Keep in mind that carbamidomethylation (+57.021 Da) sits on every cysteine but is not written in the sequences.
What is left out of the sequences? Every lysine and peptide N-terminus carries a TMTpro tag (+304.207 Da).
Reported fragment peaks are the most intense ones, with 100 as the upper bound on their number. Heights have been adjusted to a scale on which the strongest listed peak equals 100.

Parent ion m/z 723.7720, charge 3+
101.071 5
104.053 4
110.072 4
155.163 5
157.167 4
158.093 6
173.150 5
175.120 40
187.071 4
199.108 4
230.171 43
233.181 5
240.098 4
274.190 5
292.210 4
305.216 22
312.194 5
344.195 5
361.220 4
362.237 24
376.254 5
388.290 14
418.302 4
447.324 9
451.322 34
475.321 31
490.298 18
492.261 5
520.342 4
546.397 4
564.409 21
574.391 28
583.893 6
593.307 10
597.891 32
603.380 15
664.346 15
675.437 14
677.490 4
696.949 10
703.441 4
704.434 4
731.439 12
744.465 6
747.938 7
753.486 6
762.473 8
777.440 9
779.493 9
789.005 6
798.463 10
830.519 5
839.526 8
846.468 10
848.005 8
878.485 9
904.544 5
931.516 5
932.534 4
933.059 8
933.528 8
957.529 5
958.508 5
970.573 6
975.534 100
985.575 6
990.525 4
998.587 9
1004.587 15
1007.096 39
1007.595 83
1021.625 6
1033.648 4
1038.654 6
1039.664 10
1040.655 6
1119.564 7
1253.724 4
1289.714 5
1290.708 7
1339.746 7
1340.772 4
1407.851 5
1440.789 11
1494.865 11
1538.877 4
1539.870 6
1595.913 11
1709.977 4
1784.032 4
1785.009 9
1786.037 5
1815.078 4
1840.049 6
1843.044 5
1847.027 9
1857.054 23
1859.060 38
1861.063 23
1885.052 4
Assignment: GLVTSKPTLATMSVR
Confidence: 0.99
Alternatives: nothing close
Modifications: only the fixed ones | Chemical formula: C83[13C]14H171N21[15N]4O27S | Monoisotopic mass: 2168.2848 Da | Mass error: +4.3 ppm | Bonds covered: 14 of 14 | Protein: Nischarin (Nisch, Q80TM9) | Protein's organism: Mus musculus | Neutral mass: 2168.294 Da | Order taken from the database: none
Peak assignments:
imm. M: 104.053
y(1)-NH3: 158.093
y(1): 175.120
PT internal: 199.108
y(2): 274.190
intact tag: 305.216
PTL internal: 312.194
y(3)-NH3: 344.195
y(3): 361.220
b(1): 362.237
a(2): 447.324
b(2): 475.321
y(4): 492.261
SK internal: 520.342
a(3): 546.397
b(3): 574.391
y(5): 593.307
b(6)^2+: 597.891
y(6): 664.346
b(4): 675.437
b(8)^2+: 696.949
b(5)-H2O: 744.465
y(11)^2+: 747.938
b(9)^2+: 753.486
b(5): 762.473
y(7): 777.440
b(10)^2+: 789.005
y(12)^2+: 798.463
b(11)-H2O^2+: 830.519
b(11)^2+: 839.526
y(13)^2+: 848.005
y(8): 878.485
y(14)^2+: 904.544
y(9)-H2O: 957.529
y(9)-NH3: 958.508
y(9): 975.534
y(10): 1407.851
y(11): 1494.865
y(12): 1595.913

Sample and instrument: Material from Mus musculus was analysed. Experimental condition: material: medial prefrontal cortex. Proteins were proteolysed with trypsin. These spectra were measured on Orbitrap Fusion Lumos.